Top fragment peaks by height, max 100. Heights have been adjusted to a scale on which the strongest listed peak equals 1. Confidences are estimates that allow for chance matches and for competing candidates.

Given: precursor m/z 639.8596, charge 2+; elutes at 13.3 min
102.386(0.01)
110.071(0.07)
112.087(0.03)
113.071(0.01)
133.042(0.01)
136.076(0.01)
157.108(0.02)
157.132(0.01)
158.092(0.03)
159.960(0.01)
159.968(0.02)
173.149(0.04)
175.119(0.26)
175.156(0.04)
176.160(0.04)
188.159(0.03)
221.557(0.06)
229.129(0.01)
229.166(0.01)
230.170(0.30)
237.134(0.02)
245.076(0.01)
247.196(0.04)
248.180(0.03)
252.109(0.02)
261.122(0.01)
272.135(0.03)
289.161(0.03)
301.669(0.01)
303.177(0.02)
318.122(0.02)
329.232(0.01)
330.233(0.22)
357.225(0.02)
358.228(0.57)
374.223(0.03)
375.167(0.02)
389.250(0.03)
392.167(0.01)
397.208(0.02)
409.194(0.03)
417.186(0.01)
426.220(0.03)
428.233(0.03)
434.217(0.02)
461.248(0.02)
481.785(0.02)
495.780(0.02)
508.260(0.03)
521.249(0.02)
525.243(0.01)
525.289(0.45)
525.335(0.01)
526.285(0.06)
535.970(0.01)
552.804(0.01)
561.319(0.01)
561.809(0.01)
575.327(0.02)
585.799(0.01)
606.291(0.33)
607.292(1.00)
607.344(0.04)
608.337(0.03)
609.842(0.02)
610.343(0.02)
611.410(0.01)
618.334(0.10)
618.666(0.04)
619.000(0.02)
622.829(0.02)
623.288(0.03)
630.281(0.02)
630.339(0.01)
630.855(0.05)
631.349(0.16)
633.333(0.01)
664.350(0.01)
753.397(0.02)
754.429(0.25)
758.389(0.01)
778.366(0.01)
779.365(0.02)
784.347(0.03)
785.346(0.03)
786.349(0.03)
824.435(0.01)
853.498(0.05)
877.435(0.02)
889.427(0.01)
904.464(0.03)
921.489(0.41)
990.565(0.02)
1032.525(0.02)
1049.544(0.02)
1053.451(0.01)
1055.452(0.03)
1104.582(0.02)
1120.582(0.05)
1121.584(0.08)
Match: [TMT6plex]-QPALDVHNR
ID confidence: very strong, 99%
Modified residues: a TMT 6/10/11-plex tag on the N-terminus; Molecular formula: C52[13C]4H92N17[15N]O16; Calculated monoisotopic mass: 1277.7043 Da; Explained intensity: 52%; Backbone bonds with an ion: 7 of 8; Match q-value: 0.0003; Protein match: Methionyl-tRNA formyltransferase (fmt, A0A6P1ZLD5); Location: 211-219; Protein's organism: Oceanidesulfovibrio marinus; Observed mass: 1277.705 Da
Ions assigned:
mz,ion
175.119,y1
289.161,y2
426.220,y3
525.289,y4
753.397,y6
824.435,y7
921.489,y8
461.248,y8++
358.228,b1
754.429,b5
853.498,b6
495.780,b7++
552.804,b8++
157.108,y1-H2O
158.092,y1-NH3
272.135,y2-NH3
409.194,y3-NH3
508.260,y4-NH3
623.288,y5-NH3
904.464,y8-NH3
330.233,a1
630.855,prec-H2O++
631.349,prec-NH3++
237.134,int VH
252.109,int HN
397.208,int PALD
633.333,int PALDVH
110.071,imm(H)
112.087,imm(R-NH3)
230.170,cleaved tag

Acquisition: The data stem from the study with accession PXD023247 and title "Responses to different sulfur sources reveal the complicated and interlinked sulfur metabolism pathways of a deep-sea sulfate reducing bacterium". organism=Oceanidesulfovibrio marinus. Experimental condition: run type: fraction series; strain: CS1; material: cells. Proteins were cut into peptides with trypsin. The instrument was Q Exactive Plus, and the fragmentation method was HCD.